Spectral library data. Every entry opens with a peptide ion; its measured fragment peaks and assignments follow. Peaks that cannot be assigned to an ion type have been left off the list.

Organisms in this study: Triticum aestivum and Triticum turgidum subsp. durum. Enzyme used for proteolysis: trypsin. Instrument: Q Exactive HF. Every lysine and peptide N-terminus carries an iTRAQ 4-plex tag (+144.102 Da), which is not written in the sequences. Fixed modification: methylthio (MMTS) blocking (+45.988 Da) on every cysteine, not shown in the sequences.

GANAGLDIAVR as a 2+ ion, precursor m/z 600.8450
145.109 55 cleaved tag
158.092 25 y1-NH3
174.137 27 a1
175.119 100 y1
202.132 30 b1
245.171 21 a2
273.166 31 b2
387.209 38 b3
458.308 94 y4
592.331 33 parent-NH3(2+)
628.352 31 b6
743.383 95 b7
856.450 34 b8
928.505 44 y9
999.553 36 y10
Est. probability: 0.99

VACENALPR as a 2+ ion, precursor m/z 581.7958
112.086 3 Imm-R-NH3
145.109 50 cleaved tag
175.118 9 y1
216.182 14 a1
244.179 8 b1
255.144 16 y2-NH3
272.170 13 y2
315.211 4 b2
368.229 3 y3-NH3
385.250 3 y3
464.125 4 ACEN internal
464.207 5 b3
553.304 3 y5-NH3
570.334 15 y5
593.252 7 b4
699.372 5 y6
707.296 21 b5
778.328 21 b6
848.371 25 y7
891.423 4 b7
919.406 100 y8
Est. probability: 0.99

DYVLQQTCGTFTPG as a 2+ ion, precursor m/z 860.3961
101.071 12 Imm-Q
120.080 53 Imm-F
136.076 15 Imm-Y
145.109 24 cleaved tag
173.092 100 y2
232.140 13 a1
260.138 11 b1
423.199 23 b2
494.272 14 a3
522.269 94 b3
635.352 47 b4
763.406 60 b5
891.462 32 b6
974.508 27 b7-H2O
Est. probability: 0.99

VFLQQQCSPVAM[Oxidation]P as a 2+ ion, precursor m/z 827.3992
101.071 17 Imm-Q
145.109 29 cleaved tag
199.107 16 y2-CH4SO
263.105 24 y2
268.165 18 PVA internal
391.242 23 b2
476.336 19 a3
504.331 35 b3
632.387 100 b4
760.439 53 b5
888.502 46 b6
1037.483 28 b7
1124.537 56 b8
Est. probability: 0.99